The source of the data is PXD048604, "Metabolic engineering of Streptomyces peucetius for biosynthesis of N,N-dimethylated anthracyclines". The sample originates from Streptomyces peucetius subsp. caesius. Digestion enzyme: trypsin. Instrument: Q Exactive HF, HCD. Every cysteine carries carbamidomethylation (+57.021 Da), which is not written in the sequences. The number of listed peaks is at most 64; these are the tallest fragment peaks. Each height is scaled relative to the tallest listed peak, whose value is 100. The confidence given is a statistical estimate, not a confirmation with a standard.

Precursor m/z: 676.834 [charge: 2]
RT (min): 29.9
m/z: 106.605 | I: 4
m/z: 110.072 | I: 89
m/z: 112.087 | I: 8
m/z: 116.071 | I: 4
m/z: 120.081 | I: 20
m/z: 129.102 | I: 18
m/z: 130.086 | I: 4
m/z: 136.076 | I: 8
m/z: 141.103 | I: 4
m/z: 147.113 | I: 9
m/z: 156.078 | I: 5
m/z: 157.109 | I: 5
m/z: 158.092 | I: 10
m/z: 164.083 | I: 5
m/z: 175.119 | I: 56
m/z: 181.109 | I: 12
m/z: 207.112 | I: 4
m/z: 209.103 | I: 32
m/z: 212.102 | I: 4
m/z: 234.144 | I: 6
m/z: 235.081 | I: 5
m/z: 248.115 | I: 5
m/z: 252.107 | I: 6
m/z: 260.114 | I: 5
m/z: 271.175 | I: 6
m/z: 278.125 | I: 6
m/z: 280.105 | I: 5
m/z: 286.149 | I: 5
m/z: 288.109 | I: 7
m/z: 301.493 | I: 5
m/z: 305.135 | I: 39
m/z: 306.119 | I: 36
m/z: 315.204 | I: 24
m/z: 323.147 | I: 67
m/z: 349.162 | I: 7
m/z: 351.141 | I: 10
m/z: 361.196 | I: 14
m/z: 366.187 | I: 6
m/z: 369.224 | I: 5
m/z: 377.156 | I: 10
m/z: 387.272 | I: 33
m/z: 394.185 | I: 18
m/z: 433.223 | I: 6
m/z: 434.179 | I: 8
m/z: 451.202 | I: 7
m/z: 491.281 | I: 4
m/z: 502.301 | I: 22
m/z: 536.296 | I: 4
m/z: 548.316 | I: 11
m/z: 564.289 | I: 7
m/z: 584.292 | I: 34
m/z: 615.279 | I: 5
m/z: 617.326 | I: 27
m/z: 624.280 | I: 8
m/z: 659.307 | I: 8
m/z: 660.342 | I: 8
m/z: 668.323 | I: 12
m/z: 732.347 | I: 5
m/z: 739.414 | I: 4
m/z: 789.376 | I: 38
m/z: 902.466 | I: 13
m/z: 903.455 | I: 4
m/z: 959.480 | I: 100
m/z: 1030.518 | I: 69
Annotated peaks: 110.072 [imm H] | 112.087 [imm R-NH3] | 157.109 [y1-H2O] | 158.092 [a2] | 175.119 [y1] | 181.109 [int HA-CO] | 209.103 [int HA] | 252.107 [int NH] | 271.175 [y2-NH3] | 305.135 [b3-H2O] | 306.119 [b3-NH3] | 323.147 [b3] | 366.187 [a4] | 377.156 [b4-NH3] | 387.272 [y3] | 394.185 [b4] | 434.179 [b5-NH3] | 451.202 [b5] | 502.301 [y4] | 536.296 [a6] | 564.289 [b6] | 584.292 [y11 2+] | 617.326 [y5] | 668.323 [prec-NH3 2+] | 732.347 [y6] | 789.376 [y7] | 902.466 [y8] | 959.480 [y9] | 1030.518 [y10]
Suggested sequence: ANHAGLGDDDVLR, probability 99%
Formula: C55H89N19O21
Monoisotopic mass: 1351.6480 Da
Share of listed intensity explained: 75%
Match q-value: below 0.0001